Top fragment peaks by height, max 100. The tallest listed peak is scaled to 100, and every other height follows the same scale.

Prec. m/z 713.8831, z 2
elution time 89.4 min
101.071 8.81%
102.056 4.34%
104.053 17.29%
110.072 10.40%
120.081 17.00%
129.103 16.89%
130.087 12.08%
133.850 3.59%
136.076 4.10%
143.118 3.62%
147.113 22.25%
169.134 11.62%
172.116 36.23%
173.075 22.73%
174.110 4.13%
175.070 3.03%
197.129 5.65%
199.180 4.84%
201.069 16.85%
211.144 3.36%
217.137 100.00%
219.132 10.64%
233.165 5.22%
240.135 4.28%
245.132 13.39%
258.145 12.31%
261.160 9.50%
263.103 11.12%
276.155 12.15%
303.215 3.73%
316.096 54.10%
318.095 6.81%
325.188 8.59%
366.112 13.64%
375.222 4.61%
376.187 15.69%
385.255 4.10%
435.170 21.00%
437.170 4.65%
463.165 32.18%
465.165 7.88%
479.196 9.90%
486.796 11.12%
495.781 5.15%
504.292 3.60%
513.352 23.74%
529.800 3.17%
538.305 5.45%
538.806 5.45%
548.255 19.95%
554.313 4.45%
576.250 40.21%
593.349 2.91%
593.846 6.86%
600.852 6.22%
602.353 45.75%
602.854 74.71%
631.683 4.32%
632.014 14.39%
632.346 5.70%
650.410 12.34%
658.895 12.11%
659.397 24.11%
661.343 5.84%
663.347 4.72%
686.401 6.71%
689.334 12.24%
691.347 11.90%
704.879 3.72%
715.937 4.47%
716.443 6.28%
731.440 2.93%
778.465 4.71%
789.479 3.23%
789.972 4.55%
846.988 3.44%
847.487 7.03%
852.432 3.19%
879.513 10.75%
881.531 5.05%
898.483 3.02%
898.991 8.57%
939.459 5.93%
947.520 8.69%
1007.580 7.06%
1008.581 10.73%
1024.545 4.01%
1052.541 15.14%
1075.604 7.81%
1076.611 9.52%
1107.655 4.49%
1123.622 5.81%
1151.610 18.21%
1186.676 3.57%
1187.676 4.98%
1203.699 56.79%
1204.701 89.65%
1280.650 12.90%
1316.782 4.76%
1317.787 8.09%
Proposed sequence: [-17.0265]-QDLDQLRSIVEK
Confidence: 90%
Modifications: cyclisation to pyroglutamate on the N-terminus; Monoisotopic mass: 1425.7464 Da; Share of listed intensity explained: 14%; Bonds covered: 8 of 11; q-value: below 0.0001; Neutral mass: 1425.752 Da
What each peak is: [(101.071, "imm. Q"), (102.056, "imm. E"), (129.103, "y1-H2O"), (130.087, "y1-NH3"), (147.113, "y1"), (258.145, "y2-H2O"), (276.155, "y2"), (375.222, "y3"), (437.170, "b4-H2O"), (486.796, "y8++"), (600.852, "y10++"), (704.879, "precursor-H2O++"), (731.440, "y6"), (852.432, "b7"), (939.459, "b8"), (1024.545, "a9"), (1052.541, "b9"), (1151.610, "b10"), (1280.650, "b11")]
Another precursor seems to contribute: MIPCDFLIPVQTQHPIRK, charge 3, m/z 712.72; its peaks: b2 245.132, y2 303.215, y4 513.352, y5 650.410, y6 778.465, y7 879.513, y8 1007.580, y10 1203.699, y11 1316.782

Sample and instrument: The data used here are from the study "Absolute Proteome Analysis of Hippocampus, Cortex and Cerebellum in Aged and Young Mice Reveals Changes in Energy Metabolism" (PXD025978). The analysed material came from Mus musculus. Sample conditions: strain: C57BL/10J; extract: SDS lysate, MED FASP LysC and trypsin digest. Proteolysis: trypsin. Note that the data were acquired on Q Exactive HF with HCD fragmentation.